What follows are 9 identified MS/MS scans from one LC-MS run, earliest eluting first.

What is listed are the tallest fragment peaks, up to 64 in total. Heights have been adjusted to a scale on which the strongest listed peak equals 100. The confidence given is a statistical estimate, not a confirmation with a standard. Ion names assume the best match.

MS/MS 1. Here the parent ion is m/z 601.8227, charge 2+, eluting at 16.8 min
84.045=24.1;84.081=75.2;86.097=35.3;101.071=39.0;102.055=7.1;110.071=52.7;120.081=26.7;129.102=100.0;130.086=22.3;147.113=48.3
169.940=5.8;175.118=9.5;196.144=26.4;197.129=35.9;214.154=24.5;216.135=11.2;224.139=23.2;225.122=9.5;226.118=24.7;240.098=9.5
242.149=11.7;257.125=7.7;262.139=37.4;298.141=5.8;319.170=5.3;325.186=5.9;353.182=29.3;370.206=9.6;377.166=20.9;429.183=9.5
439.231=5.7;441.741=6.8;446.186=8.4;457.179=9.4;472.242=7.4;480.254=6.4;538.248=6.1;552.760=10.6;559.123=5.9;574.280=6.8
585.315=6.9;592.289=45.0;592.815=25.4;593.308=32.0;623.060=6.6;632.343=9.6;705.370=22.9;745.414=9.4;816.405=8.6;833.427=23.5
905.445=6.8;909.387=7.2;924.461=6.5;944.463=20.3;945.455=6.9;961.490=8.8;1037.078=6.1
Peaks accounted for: y1 147.113 | y2 262.139 | y3 377.166 | y5 592.289 | y6 705.370 | y7 833.427 | y8 961.490 | b2 242.149 | b3 370.206 | y1-H2O 129.102 | y1-NH3 130.086 | y5-H2O 574.280 | y7-NH3 816.405 | y8-NH3 944.463 | y8-H2O 2+ 472.242 | b2-H2O 224.139 | b2-NH3 225.122 | b3-NH3 353.182 | b4-H2O 480.254 | b8-NH3 924.461 | a1 101.071 | a2 214.154 | parent-H2O 2+ 592.815 | parent-NH3 2+ 593.308 | int(SK) 216.135 | int(QQ) 257.125 | int(SKDD) 446.186 | imm(Q-NH3) 84.045 | imm(K-NH3) 84.081 | imm(L/I) 86.097
Matches: {"QLQQISKDDK": 0.99}
Calculated mass: 1201.6303 Da
Order not shown by the fragments: Q1-L2, S6-K7

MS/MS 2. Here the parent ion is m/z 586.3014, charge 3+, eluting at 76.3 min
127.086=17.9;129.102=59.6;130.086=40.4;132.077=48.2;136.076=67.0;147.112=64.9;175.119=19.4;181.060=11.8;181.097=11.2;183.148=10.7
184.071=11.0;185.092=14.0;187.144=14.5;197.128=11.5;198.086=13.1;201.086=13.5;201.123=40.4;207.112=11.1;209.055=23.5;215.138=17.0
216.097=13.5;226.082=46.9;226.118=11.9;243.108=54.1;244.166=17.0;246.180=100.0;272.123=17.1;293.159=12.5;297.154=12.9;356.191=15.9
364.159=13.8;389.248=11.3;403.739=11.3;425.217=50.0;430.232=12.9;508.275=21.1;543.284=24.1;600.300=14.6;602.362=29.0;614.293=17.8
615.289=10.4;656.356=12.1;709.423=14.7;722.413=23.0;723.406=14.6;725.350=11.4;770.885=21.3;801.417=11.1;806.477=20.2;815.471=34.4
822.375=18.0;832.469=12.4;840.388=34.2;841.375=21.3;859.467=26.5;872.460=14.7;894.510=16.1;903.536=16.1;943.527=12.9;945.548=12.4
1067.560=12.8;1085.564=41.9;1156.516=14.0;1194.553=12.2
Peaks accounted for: y1 147.112 | y2 246.180 | y4 508.275 | y6 722.413 | y7 859.467 | y7 2+ 430.232 | y9 1085.564 | y9 2+ 543.284 | y10 2+ 600.300 | b2 243.108 | b3 356.191 | y1-H2O 129.102 | y1-NH3 130.086 | b2-NH3 226.082 | int(PEH) 364.159
Matches: {"NQLTTNPEHTIFDVK": 0.99}
Calculated mass: 1755.8792 Da
Order not shown by the fragments: N1-Q2, P7-E8, T10-I11, F12-D13
Another precursor seems to contribute: DLQNVNVTLR/2 at m/z 586.32, with y1 175.119 | y3 389.248 | y5 602.362 | y7 815.471 | y8 943.527

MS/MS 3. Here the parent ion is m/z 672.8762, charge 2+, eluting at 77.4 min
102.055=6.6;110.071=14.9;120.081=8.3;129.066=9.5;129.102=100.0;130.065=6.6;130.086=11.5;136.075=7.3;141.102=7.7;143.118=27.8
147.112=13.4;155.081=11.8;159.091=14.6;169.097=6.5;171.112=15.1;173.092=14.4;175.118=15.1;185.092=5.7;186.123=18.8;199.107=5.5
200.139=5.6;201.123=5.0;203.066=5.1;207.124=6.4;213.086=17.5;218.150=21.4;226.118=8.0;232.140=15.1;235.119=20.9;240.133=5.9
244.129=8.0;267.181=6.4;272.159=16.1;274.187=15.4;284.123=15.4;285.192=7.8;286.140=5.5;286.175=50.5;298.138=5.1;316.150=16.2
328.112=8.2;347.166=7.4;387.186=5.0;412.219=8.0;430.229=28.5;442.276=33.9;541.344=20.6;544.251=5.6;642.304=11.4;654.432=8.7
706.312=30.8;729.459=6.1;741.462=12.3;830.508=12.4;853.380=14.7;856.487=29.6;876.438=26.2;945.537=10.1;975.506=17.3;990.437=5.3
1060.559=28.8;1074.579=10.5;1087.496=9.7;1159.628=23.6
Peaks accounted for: y1 175.118 | y6 729.459 | y7 830.508 | y8 945.537 | y9 1060.559 | y10 1159.628 | b2 186.123 | b3 285.192 | b2-NH3 169.097 | b3-H2O 267.181
Matches: {"GKVDDTLQTVLR": 0.90}
Calculated mass: 1343.7409 Da
Order not shown by the fragments: G1-K2, L7-L11
Another precursor seems to contribute: TAVVVGTITDDVR/2 at m/z 673.37, with b2 173.092 | b3 272.159 | y2 274.187 | y8 876.438 | y9 975.506 | y10 1074.579

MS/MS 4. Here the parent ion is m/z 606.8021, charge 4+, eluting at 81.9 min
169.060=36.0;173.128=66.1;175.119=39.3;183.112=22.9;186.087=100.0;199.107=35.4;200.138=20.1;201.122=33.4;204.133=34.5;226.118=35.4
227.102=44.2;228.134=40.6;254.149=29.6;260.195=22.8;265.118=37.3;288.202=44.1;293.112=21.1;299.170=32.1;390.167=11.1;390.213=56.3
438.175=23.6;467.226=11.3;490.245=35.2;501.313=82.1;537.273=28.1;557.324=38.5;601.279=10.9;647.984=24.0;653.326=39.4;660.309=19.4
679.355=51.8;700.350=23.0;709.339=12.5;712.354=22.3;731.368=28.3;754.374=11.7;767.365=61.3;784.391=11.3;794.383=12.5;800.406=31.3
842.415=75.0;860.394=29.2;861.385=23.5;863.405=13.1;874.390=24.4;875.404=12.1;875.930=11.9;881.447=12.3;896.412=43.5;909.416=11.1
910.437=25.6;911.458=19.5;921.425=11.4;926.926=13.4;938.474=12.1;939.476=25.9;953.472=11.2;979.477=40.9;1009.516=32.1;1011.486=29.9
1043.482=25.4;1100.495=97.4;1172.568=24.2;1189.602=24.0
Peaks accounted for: y2 204.133 | y3 390.213 | y4 537.273 | y6 679.355 | y7 842.415 | y8 979.477 | y8 2+ 490.245 | y10 1189.602 | y13 2+ 731.368 | y16 2+ 921.425 | y19 3+ 709.339 | b2 186.087 | b3 299.170 | y10-NH3 1172.568 | b2-NH3 169.060 | b5-NH3 467.226 | int(NEHG) 438.175
Matches: {"ANINAVNEHGNTPLHYAAFWGK": 0.99}
Calculated mass: 2423.1771 Da
Order not shown by the fragments: A1-N2, N4-V6, N7-H9, G10-T12, P13-L14, G21-K22

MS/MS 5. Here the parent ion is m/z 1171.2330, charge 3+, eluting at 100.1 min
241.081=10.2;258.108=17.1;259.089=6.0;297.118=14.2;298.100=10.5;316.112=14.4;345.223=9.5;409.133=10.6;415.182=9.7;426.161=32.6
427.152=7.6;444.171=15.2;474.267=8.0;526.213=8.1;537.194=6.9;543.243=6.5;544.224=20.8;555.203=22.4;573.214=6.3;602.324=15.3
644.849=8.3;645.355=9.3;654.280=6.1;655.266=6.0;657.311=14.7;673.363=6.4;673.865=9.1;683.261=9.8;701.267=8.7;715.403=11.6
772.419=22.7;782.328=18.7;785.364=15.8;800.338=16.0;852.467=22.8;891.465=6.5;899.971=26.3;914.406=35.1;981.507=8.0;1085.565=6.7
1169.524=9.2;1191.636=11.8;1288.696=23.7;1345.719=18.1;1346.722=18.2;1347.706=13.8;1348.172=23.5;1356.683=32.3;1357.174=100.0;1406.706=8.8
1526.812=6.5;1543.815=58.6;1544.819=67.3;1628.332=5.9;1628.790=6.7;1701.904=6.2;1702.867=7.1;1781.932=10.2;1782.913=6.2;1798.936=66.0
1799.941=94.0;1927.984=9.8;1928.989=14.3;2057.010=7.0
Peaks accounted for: y3 345.223 | y4 474.267 | y5 602.324 | y6 715.403 | y7 852.467 | y8 981.507 | y10 1191.636 | y11 1288.696 | y11 2+ 644.849 | y12 1345.719 | y12 2+ 673.363 | y14 1543.815 | y14 2+ 772.419 | y17 1798.936 | y17 2+ 899.971 | y18 1927.984 | y25 2+ 1356.683 | b2 258.108 | b4 444.171 | b5 573.214 | b6 701.267 | b7 800.338 | y17-NH3 2+ 891.465 | y25-NH3 2+ 1348.172 | b2-NH3 241.081 | b3-H2O 297.118 | b3-NH3 298.100 | b4-H2O 426.161 | b5-H2O 555.203 | b6-H2O 683.261 | b7-H2O 782.328 | int(GEE) 316.112 | int(PSTE) 415.182 | int(PSTEE) 544.224 | int(PSTEEL) 657.311 | y11 2+ isotope 645.355 | y12 2+ isotope 673.865 | y12 isotope 1346.722 | y25 2+ isotope 1357.174 | y14 isotope 1544.819 | y17 isotope 1799.941 | y18 isotope 1928.989
Matches: {"EQGEEQVPSTEELQEPGTPTGPPLEHIQEIGR": 0.99}
Calculated mass: 3510.6751 Da
Order not shown by the fragments: E1-Q2, G3-E4, P8-Q14, P16-T18, P19-T20, P23-L24, I30-R32

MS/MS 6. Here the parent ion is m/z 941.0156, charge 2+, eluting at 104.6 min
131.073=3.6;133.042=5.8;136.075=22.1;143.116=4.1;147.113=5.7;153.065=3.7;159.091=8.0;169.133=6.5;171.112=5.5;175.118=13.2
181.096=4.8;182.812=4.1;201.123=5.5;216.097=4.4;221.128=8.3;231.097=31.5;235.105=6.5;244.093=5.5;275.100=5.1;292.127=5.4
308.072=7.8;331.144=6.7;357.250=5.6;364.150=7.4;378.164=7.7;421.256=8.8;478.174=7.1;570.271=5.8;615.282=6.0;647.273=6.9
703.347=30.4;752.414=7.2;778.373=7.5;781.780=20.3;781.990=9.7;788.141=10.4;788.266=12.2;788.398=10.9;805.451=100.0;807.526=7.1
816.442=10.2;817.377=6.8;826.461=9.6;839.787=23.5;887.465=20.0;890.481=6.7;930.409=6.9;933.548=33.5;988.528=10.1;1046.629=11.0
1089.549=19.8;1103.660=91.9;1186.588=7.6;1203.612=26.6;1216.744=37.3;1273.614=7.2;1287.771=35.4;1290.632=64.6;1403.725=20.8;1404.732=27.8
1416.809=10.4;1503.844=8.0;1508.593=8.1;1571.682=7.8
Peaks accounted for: y1 175.118 | y3 421.256 | y7 805.451 | y8 933.548 | y9 1046.629 | y10 1103.660 | y11 1216.744 | y12 1287.771 | y13 1416.809 | y14 1503.844 | y16 2+ 890.481 | b2 231.097 | b3 378.164 | int(LG-CO) 143.116 | int(LG) 171.112 | int(FS) 235.105 | int(EFS) 364.150
Matches: {"TEFSEALGLKPTSVFVR": 0.90}
Calculated mass: 1880.0044 Da
Order not shown by the fragments: P11-V14, F15-V16

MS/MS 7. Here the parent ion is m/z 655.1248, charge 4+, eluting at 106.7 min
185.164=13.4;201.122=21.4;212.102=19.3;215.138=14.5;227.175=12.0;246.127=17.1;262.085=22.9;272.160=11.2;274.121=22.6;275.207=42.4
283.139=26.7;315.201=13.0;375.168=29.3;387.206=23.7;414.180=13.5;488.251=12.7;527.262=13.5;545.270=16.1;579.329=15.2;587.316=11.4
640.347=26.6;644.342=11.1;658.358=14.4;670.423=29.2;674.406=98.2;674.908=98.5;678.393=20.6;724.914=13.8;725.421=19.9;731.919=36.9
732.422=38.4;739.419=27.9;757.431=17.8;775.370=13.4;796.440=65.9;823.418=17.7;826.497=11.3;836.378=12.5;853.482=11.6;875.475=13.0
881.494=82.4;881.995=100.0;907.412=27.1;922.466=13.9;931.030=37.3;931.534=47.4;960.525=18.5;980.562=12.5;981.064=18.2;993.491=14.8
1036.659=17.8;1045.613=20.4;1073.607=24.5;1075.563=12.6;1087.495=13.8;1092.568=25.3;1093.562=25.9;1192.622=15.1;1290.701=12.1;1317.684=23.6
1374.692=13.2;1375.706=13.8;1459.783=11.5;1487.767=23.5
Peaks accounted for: y2 275.207 | y6 670.423 | y12 2+ 674.406 | y13 2+ 731.919 | y14 2+ 796.440 | y16 2+ 881.494 | y17 2+ 931.030 | y18 2+ 980.562 | b3 272.160 | b5 545.270 | b6 658.358 | b7 757.431 | b4-H2O 414.180 | b5-H2O 527.262 | b6-H2O 640.347 | b7-H2O 739.419 | int(PNA) 283.139 | int(LTC(+57.02)) 375.168 | int(C(+57.02)LL) 387.206 | int(LTC(+57.02)L) 488.251 | int(PVRPEV) 678.393 | y12 2+ isotope 674.908 | y13 2+ isotope 732.422 | y16 2+ isotope 881.995 | y17 2+ isotope 931.534 | y18 2+ isotope 981.064
Matches: {"GLTC(+57.02)LLVVGIEDPVRPEVPNAIKK": 0.90}
Calculated mass: 2616.4673 Da
Order not shown by the fragments: G1-T3, C4-L5, G9-I10, P13-V18, P19-I22

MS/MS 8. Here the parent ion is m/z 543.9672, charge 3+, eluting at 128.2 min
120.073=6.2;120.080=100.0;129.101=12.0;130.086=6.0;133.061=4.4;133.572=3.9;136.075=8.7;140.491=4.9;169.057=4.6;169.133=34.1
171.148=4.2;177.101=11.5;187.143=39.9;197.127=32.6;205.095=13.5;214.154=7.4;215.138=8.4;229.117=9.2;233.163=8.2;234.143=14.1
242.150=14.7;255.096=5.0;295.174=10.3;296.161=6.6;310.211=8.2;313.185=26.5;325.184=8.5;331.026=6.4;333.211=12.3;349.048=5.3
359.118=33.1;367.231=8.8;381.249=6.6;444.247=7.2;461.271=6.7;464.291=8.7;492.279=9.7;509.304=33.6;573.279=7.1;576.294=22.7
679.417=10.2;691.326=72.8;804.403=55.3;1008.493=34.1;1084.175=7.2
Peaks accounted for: y2 234.143 | y3 333.211 | y4 461.271 | y5 576.294 | y6 691.326 | y7 804.403 | y9 1008.493 | b2 242.150 | b3 313.185 | b5 509.304 | b7 679.417 | y1-H2O 129.101 | y1-NH3 130.086 | y4-NH3 444.247 | b3-H2O 295.174 | b3-NH3 296.161 | b5-NH3 492.279 | a2 214.154 | int(PV-CO) 169.133 | int(GF-CO) 177.101 | int(PV) 197.127 | int(GF) 205.095 | int(LD) 229.117 | int(PVL) 310.211 | int(DDQ) 359.118 | int(PVLG) 367.231 | int(LAPV) 381.249 | imm(F) 120.080
Matches: {"QLAPVLGFLDDQVSK": 0.99}
Calculated mass: 1628.8774 Da
Order not shown by the fragments: Q1-L2, P4-V5, S14-K15

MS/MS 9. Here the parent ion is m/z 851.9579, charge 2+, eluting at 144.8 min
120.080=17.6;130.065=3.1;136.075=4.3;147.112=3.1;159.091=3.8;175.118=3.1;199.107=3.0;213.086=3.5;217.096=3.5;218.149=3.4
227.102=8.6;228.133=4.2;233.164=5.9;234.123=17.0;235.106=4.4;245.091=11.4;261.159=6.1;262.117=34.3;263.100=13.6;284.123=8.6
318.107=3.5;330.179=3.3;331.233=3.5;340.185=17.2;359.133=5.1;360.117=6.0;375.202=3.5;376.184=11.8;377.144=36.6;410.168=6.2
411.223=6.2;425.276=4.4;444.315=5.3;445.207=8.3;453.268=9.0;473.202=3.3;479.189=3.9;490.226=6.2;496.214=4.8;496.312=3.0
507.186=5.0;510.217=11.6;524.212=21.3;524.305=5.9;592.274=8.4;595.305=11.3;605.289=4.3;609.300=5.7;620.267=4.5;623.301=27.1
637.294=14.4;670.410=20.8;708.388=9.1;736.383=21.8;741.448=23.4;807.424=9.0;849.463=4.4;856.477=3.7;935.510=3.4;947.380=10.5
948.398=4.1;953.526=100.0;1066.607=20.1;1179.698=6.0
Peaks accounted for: y1 147.112 | y2 218.149 | y3 331.233 | y4 444.315 | y6 670.410 | y7 741.448 | y8 856.477 | y9 953.526 | y10 1066.607 | y11 1179.698 | b2 262.117 | b3 377.144 | b4 524.212 | b5 637.294 | y9-H2O 935.510 | b2-NH3 245.091 | b3-H2O 359.133 | b3-NH3 360.117 | b4-NH3 507.186 | b5-NH3 620.267 | a2 234.123 | a4 496.214 | a5 609.300 | int(PE-CO) 199.107 | int(PD) 213.086 | int(PE) 227.102 | int(FL-CO) 233.164 | int(FD-CO) 235.106 | int(FL) 261.159 | int(FD) 263.100 | int(PDA) 284.123 | int(PEL) 340.185 | int(DFL) 376.184 | int(FDF) 410.168 | int(APEL) 411.223 | int(PELI) 453.268 | int(PDAPE) 510.217 | int(PELIA) 524.305 | int(PDAPEL) 623.301 | imm(F) 120.080
Matches: {"NFDFLIPDAPELIAK": 0.99}
Calculated mass: 1701.8978 Da
Order not shown by the fragments: N1-F2, P10-E11

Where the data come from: The biological material was derived from Mytilus edulis. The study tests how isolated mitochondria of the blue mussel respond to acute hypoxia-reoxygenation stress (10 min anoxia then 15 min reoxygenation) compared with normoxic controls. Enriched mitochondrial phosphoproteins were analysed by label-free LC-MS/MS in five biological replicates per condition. The sample: material: digestive gland mitochondria; extract: phosphoprotein enrichment; treatment: normoxic control. Proteins were digested with trypsin. The peptides were measured on Q Exactive.